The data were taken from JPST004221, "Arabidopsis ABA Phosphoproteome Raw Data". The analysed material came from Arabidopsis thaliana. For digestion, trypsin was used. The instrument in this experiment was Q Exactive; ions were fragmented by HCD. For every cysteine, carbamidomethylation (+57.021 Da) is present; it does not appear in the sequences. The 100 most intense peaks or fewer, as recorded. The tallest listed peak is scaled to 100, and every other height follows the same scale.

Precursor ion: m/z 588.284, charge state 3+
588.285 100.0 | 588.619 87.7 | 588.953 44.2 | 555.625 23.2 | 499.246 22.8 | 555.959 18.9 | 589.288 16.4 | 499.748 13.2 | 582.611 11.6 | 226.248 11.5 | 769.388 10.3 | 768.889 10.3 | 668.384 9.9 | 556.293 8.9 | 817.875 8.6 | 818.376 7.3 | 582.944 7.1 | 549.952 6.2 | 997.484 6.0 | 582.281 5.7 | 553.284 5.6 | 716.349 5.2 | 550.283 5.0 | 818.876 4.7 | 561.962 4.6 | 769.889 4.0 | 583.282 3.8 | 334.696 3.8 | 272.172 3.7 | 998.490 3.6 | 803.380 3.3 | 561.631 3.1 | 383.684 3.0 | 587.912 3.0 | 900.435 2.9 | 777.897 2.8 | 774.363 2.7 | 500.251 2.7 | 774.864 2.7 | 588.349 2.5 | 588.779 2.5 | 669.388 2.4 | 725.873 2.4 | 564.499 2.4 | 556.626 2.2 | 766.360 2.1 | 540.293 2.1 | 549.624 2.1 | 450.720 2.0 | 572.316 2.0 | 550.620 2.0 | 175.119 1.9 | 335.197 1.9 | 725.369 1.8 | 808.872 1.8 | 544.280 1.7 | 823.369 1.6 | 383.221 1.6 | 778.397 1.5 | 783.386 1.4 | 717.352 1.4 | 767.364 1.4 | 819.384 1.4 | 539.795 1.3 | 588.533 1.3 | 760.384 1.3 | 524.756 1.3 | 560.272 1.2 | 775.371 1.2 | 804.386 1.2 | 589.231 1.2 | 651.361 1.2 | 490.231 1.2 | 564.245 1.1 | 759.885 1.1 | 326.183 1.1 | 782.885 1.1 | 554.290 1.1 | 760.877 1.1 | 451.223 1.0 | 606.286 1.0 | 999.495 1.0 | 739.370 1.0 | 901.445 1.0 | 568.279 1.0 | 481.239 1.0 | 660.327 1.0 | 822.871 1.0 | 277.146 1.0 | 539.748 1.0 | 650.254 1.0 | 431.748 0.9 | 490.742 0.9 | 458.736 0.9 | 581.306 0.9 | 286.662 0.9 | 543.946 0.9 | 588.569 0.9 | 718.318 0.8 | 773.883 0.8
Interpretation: KSLNRS(+79.97)PPSYGSHPR - near certain, 98%
Elemental formula: C72H116N25O25P
Monoisotopic mass: 1761.8312 Da
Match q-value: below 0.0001
Measured neutral mass: 1761.830 Da
Residues whose order the peaks leave open: L3-S6, G11-H13
Matched peaks:
| m/z | ion |
|---|---|
| 588.285 | p^3+ |
| 555.625 | p-H3PO4^3+ |
| 499.246 | y9^2+ |
| 555.959 | p-H3PO4^3+ 13C |
| 499.748 | y9^2+ 13C |
| 582.611 | p-NH3^3+ |
| 769.388 | y14-H3PO4^2+ 13C |
| 768.889 | y14-H3PO4^2+ |
| 668.384 | b6-H3PO4 |
| 556.293 | p-H3PO4^3+ 13C2 |
| 817.875 | y14^2+ |
| 818.376 | y14^2+ 13C |
| 582.944 | p-NH3^3+ 13C |
| 997.484 | y9 |
| 582.281 | p-H2O^3+ |
| 553.284 | y5 |
| 716.349 | y6 |
| 818.876 | y14^2+ 13C2 |
| 769.889 | y14-H3PO4^2+ 13C2 |
| 583.282 | p-NH3^3+ 13C2 |
| 334.696 | b6-H3PO4^2+ |
| 272.172 | y2 |
| 998.490 | y9 13C |
| 803.380 | y7 |
| 383.684 | b6^2+ |
| 900.435 | y8 |
| 774.363 | y13^2+ |
| 500.251 | y9^2+ 13C2 |
| 774.864 | y13^2+ 13C |
| 669.388 | b6-H3PO4 13C |
| 725.873 | y13-H3PO4^2+ 13C |
| 556.626 | p-H3PO4^3+ 13C3 |
| 766.360 | b6 |
| 450.720 | y8^2+ |
| 175.119 | y1 |
| 335.197 | b6-H3PO4^2+ 13C |
| 725.369 | y13-H3PO4^2+ |
| 808.872 | y14-H2O^2+ |
| 383.221 | b7-H3PO4^2+ |
| 717.352 | y6 13C |
| 767.364 | b6 13C |
| 819.384 | y14^2+ 13C3 |
| 775.371 | y13^2+ 13C2 |
| 804.386 | y7 13C |
| 554.290 | y5 13C |
| 451.223 | y8^2+ 13C |
| 999.495 | y9 13C2 |
| 901.445 | y8 13C |
| 277.146 | y5^2+ |
| 431.748 | b8-H3PO4^2+ |